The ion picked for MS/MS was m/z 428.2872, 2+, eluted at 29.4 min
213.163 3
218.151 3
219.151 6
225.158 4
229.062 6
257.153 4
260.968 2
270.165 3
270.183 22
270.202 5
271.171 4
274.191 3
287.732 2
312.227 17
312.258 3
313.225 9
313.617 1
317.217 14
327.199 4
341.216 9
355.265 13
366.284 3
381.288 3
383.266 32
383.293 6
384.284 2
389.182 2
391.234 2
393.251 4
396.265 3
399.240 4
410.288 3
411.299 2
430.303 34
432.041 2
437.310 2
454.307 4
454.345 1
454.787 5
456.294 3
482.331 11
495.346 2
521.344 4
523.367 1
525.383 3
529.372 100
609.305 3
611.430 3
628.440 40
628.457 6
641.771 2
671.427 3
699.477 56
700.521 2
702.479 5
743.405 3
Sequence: GVAVVLVAK, probability 99%
Modifications: none
Formula: C40H74N10O10
Protein: Probable cytosol aminopeptidase (pepA, Q57E51)
Residues: 18-26
Organism: Brucella abortus
Measured neutral mass: 854.560 Da
Order taken from the database: G1-V2, A8-K9
Fragment assignments: 218.151 y2+ | 317.217 y3+ | 430.303 y4+ | 529.372 y5+ | 628.440 y6+ | 699.477 y7+ | 327.199 b4+ | 521.344 b6-H2O+ | 270.183 VAV internal | 312.227 VVL internal | 383.266 AVVL internal | 411.299 VVLV internal

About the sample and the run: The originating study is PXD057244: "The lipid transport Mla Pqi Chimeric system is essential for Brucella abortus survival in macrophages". Derived from Brucella abortus. Sample details: material: cell lysate; extract: Strep-tag affinity pull-down of MpcA (MagStrep XT beads). The sample was digested using trypsin. Analysis was carried out on timsTOF Pro.